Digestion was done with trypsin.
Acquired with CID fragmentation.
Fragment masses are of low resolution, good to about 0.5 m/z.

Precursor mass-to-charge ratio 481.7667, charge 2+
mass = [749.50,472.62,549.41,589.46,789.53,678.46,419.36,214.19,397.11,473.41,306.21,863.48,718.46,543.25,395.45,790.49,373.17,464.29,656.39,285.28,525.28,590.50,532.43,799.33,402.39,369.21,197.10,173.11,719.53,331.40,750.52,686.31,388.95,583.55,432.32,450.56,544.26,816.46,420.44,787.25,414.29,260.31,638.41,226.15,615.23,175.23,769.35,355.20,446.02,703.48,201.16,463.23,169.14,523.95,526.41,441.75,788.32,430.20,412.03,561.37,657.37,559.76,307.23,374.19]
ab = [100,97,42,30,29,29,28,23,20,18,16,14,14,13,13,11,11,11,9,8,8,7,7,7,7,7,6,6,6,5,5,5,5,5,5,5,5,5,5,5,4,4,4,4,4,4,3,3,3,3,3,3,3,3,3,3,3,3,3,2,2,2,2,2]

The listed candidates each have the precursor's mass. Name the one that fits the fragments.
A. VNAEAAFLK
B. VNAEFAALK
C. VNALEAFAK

Option B, VNAEFAALK. For the b and y ions, the match counts are 11 for A, 15 for B and 7 for C.

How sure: confident, 99%
Ion assignments: {"b2-NH3": 197.10, "b2": 214.19, "y2": 260.31, "b3": 285.28, "y3": 331.40, "y4": 402.39, "b4": 414.29, "y8²⁺": 432.32, "precursor-H2O²⁺": 472.62, "y5-NH3": 532.43, "b5-H2O": 543.25, "y5": 549.41, "b5": 561.37, "y6": 678.46, "b7-NH3": 686.31, "b7": 703.48, "y7": 749.50, "y7 M+1": 750.52, "b8": 816.46, "y8": 863.48}